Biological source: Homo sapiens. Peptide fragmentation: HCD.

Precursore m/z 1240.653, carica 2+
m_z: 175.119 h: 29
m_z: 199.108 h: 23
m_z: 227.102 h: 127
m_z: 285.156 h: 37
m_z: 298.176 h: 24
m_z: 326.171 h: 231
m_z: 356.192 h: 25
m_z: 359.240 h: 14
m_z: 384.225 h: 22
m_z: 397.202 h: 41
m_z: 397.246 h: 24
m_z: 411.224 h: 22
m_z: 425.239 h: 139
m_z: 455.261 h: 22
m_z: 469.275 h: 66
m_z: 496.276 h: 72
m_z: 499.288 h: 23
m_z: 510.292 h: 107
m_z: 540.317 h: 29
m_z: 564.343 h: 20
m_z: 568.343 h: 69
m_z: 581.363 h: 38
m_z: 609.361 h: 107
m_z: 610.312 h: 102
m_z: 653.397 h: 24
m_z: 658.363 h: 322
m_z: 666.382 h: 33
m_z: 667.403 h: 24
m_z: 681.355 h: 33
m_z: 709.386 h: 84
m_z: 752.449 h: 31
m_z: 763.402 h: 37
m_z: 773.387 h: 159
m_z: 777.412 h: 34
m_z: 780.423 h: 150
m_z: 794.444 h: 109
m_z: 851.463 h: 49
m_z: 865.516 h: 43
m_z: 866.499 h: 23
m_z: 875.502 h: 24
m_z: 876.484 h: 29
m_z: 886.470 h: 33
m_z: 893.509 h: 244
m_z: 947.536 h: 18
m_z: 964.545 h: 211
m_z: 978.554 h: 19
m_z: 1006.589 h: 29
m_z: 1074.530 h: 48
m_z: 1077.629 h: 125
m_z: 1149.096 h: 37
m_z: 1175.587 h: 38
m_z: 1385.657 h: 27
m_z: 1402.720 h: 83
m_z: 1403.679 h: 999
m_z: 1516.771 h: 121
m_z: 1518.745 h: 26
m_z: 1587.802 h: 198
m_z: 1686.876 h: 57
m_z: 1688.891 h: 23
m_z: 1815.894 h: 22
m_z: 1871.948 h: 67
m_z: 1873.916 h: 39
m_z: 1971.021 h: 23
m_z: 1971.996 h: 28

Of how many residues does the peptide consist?
Residues: 24.

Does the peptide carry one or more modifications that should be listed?
Yes, it is modified: deamidation on N18.

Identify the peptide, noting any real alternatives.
{"IAPEVVGQVAIPMTGMIN[Deamidated]GNQAIR": "99%"}

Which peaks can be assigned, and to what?
175.119 -> y1+ | 359.240 -> y3+ | 658.363 -> y6+ | 773.387 -> y7+ | 886.470 -> y8+ | 1074.530 -> y10+ | 1175.587 -> y11+ | 1403.679 -> y13+ | 1516.771 -> y14+ | 1587.802 -> y15+ | 1686.876 -> y16+ | 1871.948 -> y18+ | 1971.021 -> y19+ | 411.224 -> b4+ | 510.292 -> b5+ | 609.361 -> b6+ | 666.382 -> b7+ | 794.444 -> b8+ | 893.509 -> b9+ | 964.545 -> b10+ | 1077.629 -> b11+ | 1385.657 -> y13-H2O+ | 777.412 -> b8-NH3+ | 875.502 -> b9-H2O+ | 876.484 -> b9-NH3+ | 581.363 -> a6+ | 865.516 -> a9+ | 199.108 -> PE-CO internal | 227.102 -> PE internal | 285.156 -> VGQ internal | 326.171 -> PEV internal | 356.192 -> GQVA internal | 384.225 -> VVGQ internal | 425.239 -> PEVV internal